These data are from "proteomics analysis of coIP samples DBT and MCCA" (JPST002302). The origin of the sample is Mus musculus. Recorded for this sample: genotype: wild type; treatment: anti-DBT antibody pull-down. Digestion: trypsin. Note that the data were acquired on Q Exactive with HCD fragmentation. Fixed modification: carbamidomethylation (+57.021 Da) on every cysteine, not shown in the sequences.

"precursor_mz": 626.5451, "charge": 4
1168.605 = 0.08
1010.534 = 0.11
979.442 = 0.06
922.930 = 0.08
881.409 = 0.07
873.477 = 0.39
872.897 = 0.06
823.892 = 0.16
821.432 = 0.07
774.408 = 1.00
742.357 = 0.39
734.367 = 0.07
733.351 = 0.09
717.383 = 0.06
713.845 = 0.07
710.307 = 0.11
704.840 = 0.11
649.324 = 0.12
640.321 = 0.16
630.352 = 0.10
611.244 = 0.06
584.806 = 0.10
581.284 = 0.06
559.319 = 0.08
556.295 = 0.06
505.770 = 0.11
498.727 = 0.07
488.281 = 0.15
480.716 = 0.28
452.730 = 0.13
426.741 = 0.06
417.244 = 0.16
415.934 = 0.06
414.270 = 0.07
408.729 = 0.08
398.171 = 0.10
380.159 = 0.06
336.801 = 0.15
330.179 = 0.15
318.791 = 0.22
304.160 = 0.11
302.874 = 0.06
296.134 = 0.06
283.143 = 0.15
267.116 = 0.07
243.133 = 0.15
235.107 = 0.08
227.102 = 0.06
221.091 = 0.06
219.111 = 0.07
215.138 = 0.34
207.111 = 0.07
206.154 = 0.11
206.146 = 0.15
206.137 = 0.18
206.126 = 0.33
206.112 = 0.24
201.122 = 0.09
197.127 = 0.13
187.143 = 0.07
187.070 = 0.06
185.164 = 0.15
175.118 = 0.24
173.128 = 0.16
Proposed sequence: ISFYMTNYGEEGTHVGSAAALER (confidence 99%)
PTMs: none | Elemental formula: C109H163N29O37S | Mass error: +1.1 ppm | Intensity explained: 61% | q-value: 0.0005 | Protein match: 2-oxoisovalerate dehydrogenase subunit alpha, mitochondrial (Bckdha, P50136) | Location: 125-147 | Taxon: Mus musculus | Precursor neutral mass: 2502.151 Da | Order taken from the database: I1-S2, F3-N7
Explained peaks:
774.408,y8
742.357,y15²⁺
873.477,y9
215.138,int. LE-CO
175.118,y1
173.128,a2
417.244,y3
823.892,y16²⁺
640.321,y13-H2O²⁺
488.281,y4
243.133,int. LE
330.179,b3-H2O
649.324,y13²⁺
1010.534,y10
505.770,y10²⁺
304.160,y2
704.840,y14-H2O²⁺
630.352,y6
398.171,int. SFY
584.806,y12²⁺
733.351,y15-H2O²⁺
201.122,b2
922.930,y18-NH3²⁺
235.107,int. SF
559.319,y5
1168.605,y12
207.111,int. SF-CO
713.845,y14²⁺
221.091,int. YG
717.383,y7
380.159,int. SFY-H2O
296.134,int. GTH
556.295,y11²⁺
187.070,int. GE